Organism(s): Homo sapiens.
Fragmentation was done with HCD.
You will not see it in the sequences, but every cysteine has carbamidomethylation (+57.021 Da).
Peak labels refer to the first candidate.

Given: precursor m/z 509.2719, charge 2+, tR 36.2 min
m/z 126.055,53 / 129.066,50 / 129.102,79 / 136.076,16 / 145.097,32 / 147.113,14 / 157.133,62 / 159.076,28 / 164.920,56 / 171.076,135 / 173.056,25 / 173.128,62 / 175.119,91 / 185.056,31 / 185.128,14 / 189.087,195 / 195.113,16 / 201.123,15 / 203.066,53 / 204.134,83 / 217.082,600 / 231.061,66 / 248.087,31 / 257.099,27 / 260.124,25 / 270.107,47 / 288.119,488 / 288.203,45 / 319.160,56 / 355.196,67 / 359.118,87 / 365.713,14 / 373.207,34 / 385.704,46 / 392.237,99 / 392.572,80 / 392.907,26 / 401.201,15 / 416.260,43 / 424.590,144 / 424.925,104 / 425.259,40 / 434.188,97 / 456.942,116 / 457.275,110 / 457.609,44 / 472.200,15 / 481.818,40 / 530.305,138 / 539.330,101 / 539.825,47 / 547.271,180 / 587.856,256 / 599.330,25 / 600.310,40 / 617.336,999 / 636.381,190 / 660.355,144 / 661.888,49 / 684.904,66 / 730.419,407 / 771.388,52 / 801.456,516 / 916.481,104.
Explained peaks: 175.119: y1+ | 288.203: y2+ | 416.260: y3+ | 530.305: y4+ | 617.336: y5+ | 730.419: y6+ | 365.713: y6++ | 801.456: y7+ | 916.481: y8+ | 217.082: b2+ | 288.119: b3+ | 401.201: b4+ | 599.330: y5-H2O+ | 600.310: y5-NH3+ | 270.107: b3-H2O+ | 189.087: a2+ | 260.124: a3+ | 373.207: a4+ | 157.133: int AL-CO | 173.128: int LS-CO | 185.128: int AL | 201.123: int LS
First choice: TDALSNQLR, probability 0.99
Modifications: none | Precursor mass error: +4.1 ppm | Protein: RIB43A-like with coiled-coils protein 1 (RIBC1, Q8N443) | Location: 181-189 | Protein's organism: Homo sapiens | Observed mass: 1016.529 Da | Order not shown by the fragments: none